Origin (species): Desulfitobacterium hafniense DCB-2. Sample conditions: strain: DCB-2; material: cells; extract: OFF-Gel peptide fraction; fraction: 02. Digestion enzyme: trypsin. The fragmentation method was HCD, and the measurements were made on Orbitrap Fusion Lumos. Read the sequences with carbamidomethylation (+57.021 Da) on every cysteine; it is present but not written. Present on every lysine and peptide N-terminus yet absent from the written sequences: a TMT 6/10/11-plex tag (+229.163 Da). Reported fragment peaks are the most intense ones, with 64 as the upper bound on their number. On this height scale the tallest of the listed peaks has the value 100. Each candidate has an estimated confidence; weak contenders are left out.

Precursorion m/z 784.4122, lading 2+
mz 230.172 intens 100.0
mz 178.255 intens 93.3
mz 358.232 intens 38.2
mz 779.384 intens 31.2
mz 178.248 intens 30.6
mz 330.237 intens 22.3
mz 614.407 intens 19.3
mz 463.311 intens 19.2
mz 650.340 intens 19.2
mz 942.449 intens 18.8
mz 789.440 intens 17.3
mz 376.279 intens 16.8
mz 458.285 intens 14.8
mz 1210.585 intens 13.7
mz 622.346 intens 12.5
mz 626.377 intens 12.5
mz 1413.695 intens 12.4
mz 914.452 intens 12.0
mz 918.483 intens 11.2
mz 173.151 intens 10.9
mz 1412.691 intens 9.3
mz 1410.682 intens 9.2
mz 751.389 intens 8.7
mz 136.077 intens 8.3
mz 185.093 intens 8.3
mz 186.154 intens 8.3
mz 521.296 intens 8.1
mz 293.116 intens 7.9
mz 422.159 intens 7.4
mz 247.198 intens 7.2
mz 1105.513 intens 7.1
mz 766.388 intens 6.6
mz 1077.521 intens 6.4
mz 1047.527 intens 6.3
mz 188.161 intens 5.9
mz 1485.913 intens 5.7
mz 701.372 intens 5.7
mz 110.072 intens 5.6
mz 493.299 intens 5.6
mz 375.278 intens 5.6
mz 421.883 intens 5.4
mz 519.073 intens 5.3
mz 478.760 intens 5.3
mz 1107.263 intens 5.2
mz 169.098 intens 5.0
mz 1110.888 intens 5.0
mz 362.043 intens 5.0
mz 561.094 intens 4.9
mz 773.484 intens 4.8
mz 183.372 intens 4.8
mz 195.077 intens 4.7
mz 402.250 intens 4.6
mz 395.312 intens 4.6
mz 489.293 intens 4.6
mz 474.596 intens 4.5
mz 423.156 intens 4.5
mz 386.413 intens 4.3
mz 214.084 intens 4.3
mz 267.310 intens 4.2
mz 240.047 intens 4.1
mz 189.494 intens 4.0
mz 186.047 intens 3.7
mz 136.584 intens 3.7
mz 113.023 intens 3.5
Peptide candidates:
- QYEEYYSK [0.99]
Modified residues: only the fixed ones | Monoisotopic mass: 1566.7972 Da | Mass error: +8.1 ppm | Backbone bonds with an ion: 7 of 7 | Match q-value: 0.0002 | Protein match: NLP/P60 protein (Dhaf_2593, B8FVB1) | Protein positions: 157-164 | Species: Desulfitobacterium hafniense | Order not fixed by the main ion series: none
Peaks accounted for: 230.172 [intact tag], 358.232 [b1], 779.384 [b4], 330.237 [a1], 463.311 [y2], 650.340 [b3], 942.449 [b5], 789.440 [y4], 376.279 [y1], 1210.585 [y7], 622.346 [a3], 626.377 [y3], 914.452 [a5], 918.483 [y5], 751.389 [a4], 136.077 [Y immonium], 521.296 [b2], 422.159 [internal YEE], 1105.513 [b6], 1077.521 [a6], 1047.527 [y6], 493.299 [a2]